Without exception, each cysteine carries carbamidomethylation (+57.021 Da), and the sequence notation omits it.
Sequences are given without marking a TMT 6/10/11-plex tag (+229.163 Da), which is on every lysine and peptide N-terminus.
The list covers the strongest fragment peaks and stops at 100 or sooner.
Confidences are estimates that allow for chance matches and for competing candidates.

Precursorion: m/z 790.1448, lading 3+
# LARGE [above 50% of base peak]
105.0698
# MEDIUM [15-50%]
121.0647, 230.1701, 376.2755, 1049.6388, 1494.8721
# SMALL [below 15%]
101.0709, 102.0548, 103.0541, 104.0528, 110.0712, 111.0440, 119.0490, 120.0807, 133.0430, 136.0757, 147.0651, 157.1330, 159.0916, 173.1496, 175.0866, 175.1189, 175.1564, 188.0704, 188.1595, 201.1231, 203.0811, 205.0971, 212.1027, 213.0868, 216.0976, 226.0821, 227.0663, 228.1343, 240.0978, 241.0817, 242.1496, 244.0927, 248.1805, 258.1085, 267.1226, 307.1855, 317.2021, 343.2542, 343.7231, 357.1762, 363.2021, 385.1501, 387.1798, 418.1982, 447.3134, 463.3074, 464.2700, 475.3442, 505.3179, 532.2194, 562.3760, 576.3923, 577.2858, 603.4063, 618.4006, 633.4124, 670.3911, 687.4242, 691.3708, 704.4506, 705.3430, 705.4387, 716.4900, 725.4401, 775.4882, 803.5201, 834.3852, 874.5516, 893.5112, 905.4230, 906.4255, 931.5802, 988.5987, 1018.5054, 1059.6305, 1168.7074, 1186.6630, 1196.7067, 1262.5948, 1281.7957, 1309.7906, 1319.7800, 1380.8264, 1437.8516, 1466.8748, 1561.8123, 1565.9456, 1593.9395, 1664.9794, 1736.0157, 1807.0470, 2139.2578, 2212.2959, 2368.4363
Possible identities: {"SFLKDFLAGGVAAAVSK": "very strong"}
Modifications: only the fixed ones
Protein match: ADP/ATP translocase 1 (SLC25A4, P12235)
Residues: 7-23
Order not shown by the fragments: L3-D5
Ion assignments: 376.2755: y1; 463.3074: y2; 562.3760: y3; 633.4124: y4; 704.4506: y5; 775.4882: y6; 874.5516: y7; 931.5802: y8; 988.5987: y9; 1059.6305: y10; 1319.7800: y12; 317.2021: b1; 464.2700: b2; 1049.6388: b5; 1196.7067: b6; 1309.7906: b7; 1380.8264: b8; 1437.8516: b9; 1494.8721: b10; 1593.9395: b11; 1664.9794: b12; 1736.0157: b13; 1807.0470: b14; 687.4242: y5-NH3; 343.7231: y5-H2O^2; 1168.7074: a6; 1281.7957: a7; 1466.8748: a10; 1565.9456: a11; 228.1343: internal GVA; 242.1496: internal LAG; 120.0807: imm(F); 230.1701: intact tag

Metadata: Organism of origin: Homo sapiens. Recorded for this sample: material: esophageal biopsy; multiplexed: Barrett's esophagus, paired adjacent normal and non-Barrett's control biopsies. Digestion was done with trypsin. What were the spectra measured on? Q Exactive HF-X. Note that fragments of known charge are reported as if singly charged.